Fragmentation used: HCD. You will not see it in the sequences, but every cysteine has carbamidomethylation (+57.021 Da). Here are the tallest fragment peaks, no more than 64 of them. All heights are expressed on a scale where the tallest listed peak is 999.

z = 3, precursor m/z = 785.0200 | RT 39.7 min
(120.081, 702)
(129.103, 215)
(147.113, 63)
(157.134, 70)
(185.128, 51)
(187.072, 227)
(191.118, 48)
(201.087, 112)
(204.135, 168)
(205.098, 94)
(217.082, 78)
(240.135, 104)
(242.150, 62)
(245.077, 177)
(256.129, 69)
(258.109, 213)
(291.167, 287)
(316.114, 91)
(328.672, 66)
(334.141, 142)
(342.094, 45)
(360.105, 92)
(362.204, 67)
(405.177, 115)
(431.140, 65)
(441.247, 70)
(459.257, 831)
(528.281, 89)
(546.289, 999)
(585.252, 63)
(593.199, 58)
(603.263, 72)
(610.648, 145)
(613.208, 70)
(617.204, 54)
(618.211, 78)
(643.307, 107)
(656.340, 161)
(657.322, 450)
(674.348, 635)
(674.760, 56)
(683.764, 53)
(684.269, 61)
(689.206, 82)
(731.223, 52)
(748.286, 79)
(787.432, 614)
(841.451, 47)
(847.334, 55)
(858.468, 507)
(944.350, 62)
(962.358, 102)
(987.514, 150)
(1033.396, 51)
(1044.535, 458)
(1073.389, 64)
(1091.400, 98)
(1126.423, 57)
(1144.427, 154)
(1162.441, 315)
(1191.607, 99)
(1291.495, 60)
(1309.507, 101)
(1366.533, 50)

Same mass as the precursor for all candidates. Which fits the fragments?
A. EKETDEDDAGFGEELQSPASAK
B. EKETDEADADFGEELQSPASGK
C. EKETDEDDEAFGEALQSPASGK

C - EKETDEDDEAFGEALQSPASGK. The b and y ions that match come to 5 for A, 9 for B and 21 for C.

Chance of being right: 0.99
Peak labels: y6 at 546.289 | y5 at 459.257 | Imm-F at 120.081 | y7 at 674.348 | y8 at 787.432 | y9 at 858.468 | y11 at 1044.535 | y7-NH3 at 657.322 | b10 at 1162.441 | y3 at 291.167 | GE internal at 187.072 | y1-H2O at 129.103 | GEA internal at 258.109 | DE internal at 245.077 | y2 at 204.135 | y7-H2O at 656.340 | b10-H2O at 1144.427 | y10 at 987.514 | FGE internal at 334.141 | EAFG internal at 405.177 | EA internal at 201.087 | b2-H2O at 240.135 | b8 at 962.358 | b11 at 1309.507 | y12 at 1191.607 | b9 at 1091.400 | FG internal at 205.098 | DED internal at 360.105 | DEA internal at 316.114 | y6-H2O at 528.281 | b13^2 at 748.286 | TD internal at 217.082 | b5 at 603.263 | y5-H2O at 441.247 | AL-CO internal at 157.134 | SPA internal at 256.129 | y4 at 362.204 | y7-H2O^2 at 328.672 | DDEA internal at 431.140 | b9-H2O at 1073.389 | b5-H2O at 585.252 | y1 at 147.113 | LQ internal at 242.150 | b8-H2O at 944.350 | b12^2 iso1 at 684.269 | b11-H2O at 1291.495 | b12-H2O^2 at 674.760 | b7 at 847.334 | b12^2 at 683.764 | AL internal at 185.128 | b12 at 1366.533 | y9-NH3 at 841.451 | DED-H2O internal at 342.094